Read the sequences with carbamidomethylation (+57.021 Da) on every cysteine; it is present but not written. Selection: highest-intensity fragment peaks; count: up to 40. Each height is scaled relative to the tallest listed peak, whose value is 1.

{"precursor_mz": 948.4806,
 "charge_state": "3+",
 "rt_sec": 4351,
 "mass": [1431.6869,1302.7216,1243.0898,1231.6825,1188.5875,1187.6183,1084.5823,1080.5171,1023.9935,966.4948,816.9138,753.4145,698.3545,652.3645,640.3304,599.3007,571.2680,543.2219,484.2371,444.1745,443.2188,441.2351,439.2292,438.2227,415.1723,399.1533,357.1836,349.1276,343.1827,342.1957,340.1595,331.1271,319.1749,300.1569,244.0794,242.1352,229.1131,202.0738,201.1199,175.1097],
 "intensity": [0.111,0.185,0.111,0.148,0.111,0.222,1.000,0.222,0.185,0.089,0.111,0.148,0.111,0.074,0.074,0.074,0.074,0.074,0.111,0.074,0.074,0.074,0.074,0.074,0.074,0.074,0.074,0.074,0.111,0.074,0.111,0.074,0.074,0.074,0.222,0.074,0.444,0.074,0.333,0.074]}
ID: DILQDVLDADLSNEAFPFSTHQLVR
Conf.: fairly confident, 90%
PTMs: none | Molecular formula: C126H195N33O42 | Monoisotopic mass: 2842.4137 Da | Cleavages seen: 6 of 24 | Measured neutral mass: 2842.420 Da | Stretches of unproven order: D1-L3, Q4-L7, A9-L11, S12-A15, P17-R25
Peak labels: 1084.5823 -> y9, 1231.6825 -> y10, 816.9138 -> y14 2+, 966.4948 -> y17 2+, 1023.9935 -> y18 2+, 342.1957 -> b3, 1243.0898 -> y22-NH3 2+, 1080.5171 -> b10-H2O, 201.1199 -> a2, 300.1569 -> internal LDA, 331.1271 -> internal SNE

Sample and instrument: The digest was prepared with trypsin.